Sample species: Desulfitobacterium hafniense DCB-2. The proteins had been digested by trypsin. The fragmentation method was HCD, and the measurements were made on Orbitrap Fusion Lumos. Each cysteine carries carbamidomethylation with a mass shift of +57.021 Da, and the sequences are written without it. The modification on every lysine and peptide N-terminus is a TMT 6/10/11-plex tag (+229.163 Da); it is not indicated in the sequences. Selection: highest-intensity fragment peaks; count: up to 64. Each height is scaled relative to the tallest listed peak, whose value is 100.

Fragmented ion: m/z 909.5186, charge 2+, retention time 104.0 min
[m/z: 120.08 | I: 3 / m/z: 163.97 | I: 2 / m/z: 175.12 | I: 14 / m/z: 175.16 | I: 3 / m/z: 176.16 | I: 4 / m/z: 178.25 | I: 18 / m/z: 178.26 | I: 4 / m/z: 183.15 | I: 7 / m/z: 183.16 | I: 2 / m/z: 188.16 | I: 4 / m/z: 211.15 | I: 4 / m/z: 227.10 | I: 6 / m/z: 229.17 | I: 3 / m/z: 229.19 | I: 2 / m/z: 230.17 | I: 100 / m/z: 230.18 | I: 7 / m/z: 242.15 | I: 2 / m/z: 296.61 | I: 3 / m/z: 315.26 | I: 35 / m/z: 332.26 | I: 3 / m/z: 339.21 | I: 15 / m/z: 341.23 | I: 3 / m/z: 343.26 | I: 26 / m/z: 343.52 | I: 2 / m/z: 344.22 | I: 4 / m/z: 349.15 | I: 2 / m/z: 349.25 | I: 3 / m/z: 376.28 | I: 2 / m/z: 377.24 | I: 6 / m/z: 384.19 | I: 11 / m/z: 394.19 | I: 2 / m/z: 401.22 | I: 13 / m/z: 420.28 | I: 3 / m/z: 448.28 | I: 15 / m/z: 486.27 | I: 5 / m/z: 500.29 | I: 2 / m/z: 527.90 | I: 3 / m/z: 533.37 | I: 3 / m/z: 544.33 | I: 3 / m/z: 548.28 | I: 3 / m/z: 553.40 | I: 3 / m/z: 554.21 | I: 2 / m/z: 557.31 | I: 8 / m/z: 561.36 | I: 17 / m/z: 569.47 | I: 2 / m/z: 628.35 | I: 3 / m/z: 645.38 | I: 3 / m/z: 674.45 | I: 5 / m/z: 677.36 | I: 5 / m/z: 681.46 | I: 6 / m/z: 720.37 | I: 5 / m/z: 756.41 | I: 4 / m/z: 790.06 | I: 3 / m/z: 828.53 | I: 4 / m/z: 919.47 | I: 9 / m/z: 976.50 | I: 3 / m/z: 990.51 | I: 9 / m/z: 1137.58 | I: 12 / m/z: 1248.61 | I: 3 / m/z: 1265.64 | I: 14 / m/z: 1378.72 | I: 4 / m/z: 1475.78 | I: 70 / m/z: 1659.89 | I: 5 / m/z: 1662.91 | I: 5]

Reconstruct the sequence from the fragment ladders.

Given a precursor m/z of 909.5186 and a charge of 2+, the neutral mass equals 1817.023 Da.

y series | from C-terminus | start H2O + H+ (19.018):
y1 175.12: +156.10 = R
y3 401.22: +226.10 = a gap (could be E + P, in either order)
y4 500.29: +99.07 = V
y5 557.31: +57.02 = G
y6 720.37: +163.06 = Y
y8 919.47: +199.10 = a gap (could be A + Q, in either order)
y9 990.51: +71.04 = A
y10 1137.58: +147.07 = F
y11 1265.64: +128.06 = Q
y12 1378.72: +113.08 = L/I
y13 1475.78: +97.06 = P
Gap from the last y ion to MH+: 342.25 = L/I with the terminal +229.16

b-ion series, N-terminus onward, starting at 1.007 (a proton):
b1 343.26: +342.25 = L/I with the terminal +229.16
b3 553.40: +210.14 = a gap (could be L/I + P, in either order)
b4 681.46: +128.06 = Q
b5 828.53: +147.07 = F

These steps get as far as LPLQFA[199.10]YGV[226.10]R, leaving the gaps open. Each L may be isoleucine.

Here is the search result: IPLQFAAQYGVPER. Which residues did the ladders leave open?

- AQ: calculated 199.096, observed 199.10
- PE: calculated 226.095, observed 226.10
Peptide mass: 1817.004 Da (calculated).

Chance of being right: 0.99
Annotation: y1 +R at 175.12 | y3 +PE at 401.22 | y4 +V at 500.29 | y5 +G at 557.31 | y6 +Y at 720.37 | y8 +AQ at 919.47 | y9 +A at 990.51 | y10 +F at 1137.58 | y11 +Q at 1265.64 | y12 +L at 1378.72 | y13 +P at 1475.78 | b1 +I at 343.26 | b3 +PL at 553.40 | b4 +Q at 681.46 | b5 +F at 828.53 | y3-NH3 at 384.19 | y11-NH3 at 1248.61 | a1 at 315.26 | PL-CO internal at 183.15 | PL internal at 211.15 | PE internal at 227.10 | LQ internal at 242.15 | PLQ internal at 339.21 | QYG internal at 349.15 | PLQF internal at 486.27 | PLQFAA internal at 628.35 | immonium F at 120.08 | intact tag at 230.17